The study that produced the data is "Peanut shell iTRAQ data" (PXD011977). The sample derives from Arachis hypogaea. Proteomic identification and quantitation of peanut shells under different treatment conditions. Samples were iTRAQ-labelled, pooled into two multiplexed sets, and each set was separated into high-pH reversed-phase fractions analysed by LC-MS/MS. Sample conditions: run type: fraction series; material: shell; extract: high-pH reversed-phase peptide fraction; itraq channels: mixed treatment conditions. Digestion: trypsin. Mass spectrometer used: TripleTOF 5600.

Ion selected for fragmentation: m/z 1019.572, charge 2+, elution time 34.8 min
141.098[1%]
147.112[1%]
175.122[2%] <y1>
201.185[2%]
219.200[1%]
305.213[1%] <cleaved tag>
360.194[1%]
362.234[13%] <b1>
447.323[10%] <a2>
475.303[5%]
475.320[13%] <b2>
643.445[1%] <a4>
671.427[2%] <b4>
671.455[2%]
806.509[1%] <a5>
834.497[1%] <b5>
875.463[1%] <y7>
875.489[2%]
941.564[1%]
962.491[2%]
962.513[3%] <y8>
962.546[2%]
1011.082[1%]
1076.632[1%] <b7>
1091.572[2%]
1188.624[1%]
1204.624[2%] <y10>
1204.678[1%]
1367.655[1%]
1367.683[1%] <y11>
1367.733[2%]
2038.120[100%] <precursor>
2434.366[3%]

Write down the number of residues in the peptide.
The peptide has 15 residues.

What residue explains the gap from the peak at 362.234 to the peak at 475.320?
The observed gap, 113.086, agrees with the residue mass of leucine or isoleucine (L/I), 113.084.

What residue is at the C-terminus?
R, arginine.

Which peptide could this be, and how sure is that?
[+304.2054]-GLPVYIESPIYNVNR, 0.99

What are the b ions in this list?
b1, b2, b4, b5 and b7.

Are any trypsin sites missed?
Missed cleavages: none.